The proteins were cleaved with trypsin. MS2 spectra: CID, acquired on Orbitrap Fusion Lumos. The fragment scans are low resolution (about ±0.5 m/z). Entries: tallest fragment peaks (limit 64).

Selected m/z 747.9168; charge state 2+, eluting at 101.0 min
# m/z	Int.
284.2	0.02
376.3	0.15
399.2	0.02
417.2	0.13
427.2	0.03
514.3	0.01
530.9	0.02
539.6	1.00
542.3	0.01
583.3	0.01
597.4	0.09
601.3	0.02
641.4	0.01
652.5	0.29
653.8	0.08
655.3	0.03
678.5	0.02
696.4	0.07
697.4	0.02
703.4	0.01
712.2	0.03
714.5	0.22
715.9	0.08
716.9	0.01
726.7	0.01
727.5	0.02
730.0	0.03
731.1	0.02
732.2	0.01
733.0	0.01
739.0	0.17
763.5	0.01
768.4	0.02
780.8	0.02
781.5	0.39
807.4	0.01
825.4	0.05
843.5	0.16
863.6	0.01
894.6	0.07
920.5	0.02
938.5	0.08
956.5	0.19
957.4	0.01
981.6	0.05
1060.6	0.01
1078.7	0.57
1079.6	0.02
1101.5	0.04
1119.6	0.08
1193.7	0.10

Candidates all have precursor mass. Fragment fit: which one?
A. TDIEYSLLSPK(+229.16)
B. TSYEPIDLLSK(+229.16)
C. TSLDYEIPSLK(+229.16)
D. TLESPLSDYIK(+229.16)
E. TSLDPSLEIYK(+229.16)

Answer: E
How many b and y ions does each candidate match? 4 for A, 4 for B, 9 for C, 6 for D and 18 for E.

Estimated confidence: very high, 99%
Matched peaks: b3-18 284.2; y1 376.3; b4-18 399.2; b4 417.2; b5 514.3; y7-18(2+) 530.9; y7(2+) 539.6; y8(2+) 597.4; b6 601.3; y3 652.5; y9(2+) 653.8; b7-18 696.4; b7-18+i 697.4; b7 714.5; precursor-18(2+) 739.0; y4 781.5; b8-18 825.4; b8 843.5; y5 894.6; b9-18 938.5; b9 956.5; b9+i 957.4; y6 981.6; y7 1078.7; y7+i 1079.6; b10-18 1101.5; b10 1119.6; y8 1193.7